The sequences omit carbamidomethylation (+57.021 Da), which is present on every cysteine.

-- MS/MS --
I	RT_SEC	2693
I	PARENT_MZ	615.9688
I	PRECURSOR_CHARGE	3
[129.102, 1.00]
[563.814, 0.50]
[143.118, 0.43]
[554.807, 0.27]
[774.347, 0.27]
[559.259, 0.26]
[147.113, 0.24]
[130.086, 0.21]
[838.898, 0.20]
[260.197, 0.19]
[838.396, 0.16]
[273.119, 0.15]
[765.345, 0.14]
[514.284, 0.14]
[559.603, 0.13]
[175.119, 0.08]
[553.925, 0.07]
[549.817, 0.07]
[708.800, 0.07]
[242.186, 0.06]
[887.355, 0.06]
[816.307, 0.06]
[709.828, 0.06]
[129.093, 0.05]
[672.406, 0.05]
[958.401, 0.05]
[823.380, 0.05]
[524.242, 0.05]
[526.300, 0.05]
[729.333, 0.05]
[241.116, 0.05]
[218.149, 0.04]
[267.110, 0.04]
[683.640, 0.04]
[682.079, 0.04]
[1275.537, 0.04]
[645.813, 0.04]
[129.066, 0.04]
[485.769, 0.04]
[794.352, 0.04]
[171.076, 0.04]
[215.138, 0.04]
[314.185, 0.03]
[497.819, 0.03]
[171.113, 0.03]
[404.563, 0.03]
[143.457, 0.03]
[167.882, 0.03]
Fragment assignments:
- 147.113: y1
- 260.197: y2
- 526.300: y4
- 823.380: y6
- 524.242: y8(2+)
- 709.828: y11(2+)
- 774.347: y12(2+)
- 838.396: y13(2+)
- 171.113: b2
- 729.333: b12(2+)
- 129.102: y1-18
- 130.086: y1-17
- 242.186: y2-18
- 765.345: y12-18(2+)
- 143.118: a2
- 838.898: y13(2+)+i
Candidate: AVKEELESHCHHEIK (0.99)
Molecular formula: C78H124N24O26S
Theoretical neutral mass: 1844.8839 Da
Precursor mass error: +0.3 ppm
Share of listed intensity explained: 54%
Source protein: Steroid dehydrogenase (TRIADDRAFT_26050, B3RWI0)
Measured neutral mass: 1844.885 Da
Order not fixed by the main ion series: A1-V2, E5-E7, S8-H9, C10-H11

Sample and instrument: The analysed material came from Trichoplax sp. H2. Experimental condition: material: whole animals. Digestion: trypsin. Fragmentation was carried out by HCD, with Q Exactive as the instrument.